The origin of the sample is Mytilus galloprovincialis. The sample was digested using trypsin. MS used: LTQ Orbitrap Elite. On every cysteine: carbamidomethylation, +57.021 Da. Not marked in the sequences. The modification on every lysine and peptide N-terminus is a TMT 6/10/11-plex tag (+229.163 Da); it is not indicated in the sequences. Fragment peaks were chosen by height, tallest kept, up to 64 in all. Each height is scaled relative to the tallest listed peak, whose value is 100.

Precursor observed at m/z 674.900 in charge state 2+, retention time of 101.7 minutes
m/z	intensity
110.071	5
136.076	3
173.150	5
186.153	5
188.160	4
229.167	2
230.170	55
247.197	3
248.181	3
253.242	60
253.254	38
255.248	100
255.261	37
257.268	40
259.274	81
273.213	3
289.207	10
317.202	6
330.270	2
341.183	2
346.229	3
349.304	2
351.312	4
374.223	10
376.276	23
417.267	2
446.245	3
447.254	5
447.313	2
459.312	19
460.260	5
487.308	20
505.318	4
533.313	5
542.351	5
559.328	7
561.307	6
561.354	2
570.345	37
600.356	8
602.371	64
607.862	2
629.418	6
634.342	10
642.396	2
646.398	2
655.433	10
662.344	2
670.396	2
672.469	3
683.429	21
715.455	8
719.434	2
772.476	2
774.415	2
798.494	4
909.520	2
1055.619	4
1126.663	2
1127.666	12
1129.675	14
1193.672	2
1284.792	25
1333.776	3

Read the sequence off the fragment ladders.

Converting the precursor at m/z 674.900 (2+) to neutral mass gives 1347.785 Da.

y series, read from the C-terminus, beginning at water plus a proton (19.018):
y1 376.276: +357.258 = K(+229.16)
y2 505.318: +129.042 = E
y3 602.371: +97.053 = P
y4 715.455: +113.084 = L/I
From the last y ion to the intact peptide (MH+): 633.34 = an open gap

Reading from the N-terminal end, the b series starts at a proton (1.007):
b1 317.202: +316.195 = S with the terminal +229.16
b2 374.223: +57.021 = G
b3 487.308: +113.085 = L/I
b4 634.342: +147.034 = M(+15.99)

The peptide SGLM(+15.99)IPEK is the match, with a theoretical mass of 1347.784 Da. The steps do not tell L from I, so the letters chosen there are not shown by the ladders.

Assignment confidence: almost certain, 99%
Assignments:
cleaved tag: 230.170
a1: 289.207
b1: 317.202
a2: 346.229
b2: 374.223
y1: 376.276
a3: 459.312
b3: 487.308
y2: 505.318
b4-64: 570.345
y3: 602.371
b4: 634.342
b5-64: 683.429
y4: 715.455
y5-64: 798.494
b7-64: 909.520